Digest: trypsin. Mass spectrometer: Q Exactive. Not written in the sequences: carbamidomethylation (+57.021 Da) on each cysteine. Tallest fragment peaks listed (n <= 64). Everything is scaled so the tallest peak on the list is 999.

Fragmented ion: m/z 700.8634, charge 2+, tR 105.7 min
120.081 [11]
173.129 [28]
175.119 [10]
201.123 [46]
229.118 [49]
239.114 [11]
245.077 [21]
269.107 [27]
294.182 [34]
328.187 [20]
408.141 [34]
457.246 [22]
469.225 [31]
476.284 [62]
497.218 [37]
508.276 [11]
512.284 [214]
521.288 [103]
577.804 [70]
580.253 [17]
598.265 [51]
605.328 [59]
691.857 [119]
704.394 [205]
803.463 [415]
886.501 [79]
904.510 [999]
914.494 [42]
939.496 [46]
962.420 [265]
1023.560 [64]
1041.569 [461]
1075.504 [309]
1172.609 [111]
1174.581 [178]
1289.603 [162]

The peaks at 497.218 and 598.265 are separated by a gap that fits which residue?
Taking the difference yields 101.047, in agreement with threonine (T), residue mass 101.048.

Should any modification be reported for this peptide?
The answer is no.

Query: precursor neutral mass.
1399.712 Da; that is (m/z − 1.00728) times 2.

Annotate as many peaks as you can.
175.119,y1
201.123,a2
229.118,b2
239.114,int HT
269.107,int MH
328.187,int VVE
469.225,a4
476.284,y4
497.218,b4
512.284,y9-H2O^2
521.288,y9^2
577.804,y10-H2O^2
580.253,b5-H2O
598.265,b5
605.328,y5
691.857,p-H2O^2
704.394,y6
803.463,y7
886.501,y8-H2O
904.510,y8
1023.560,y9-H2O
1041.569,y9
1172.609,y10

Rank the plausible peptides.
DLMHTVVESLTR
Assignment confidence: confident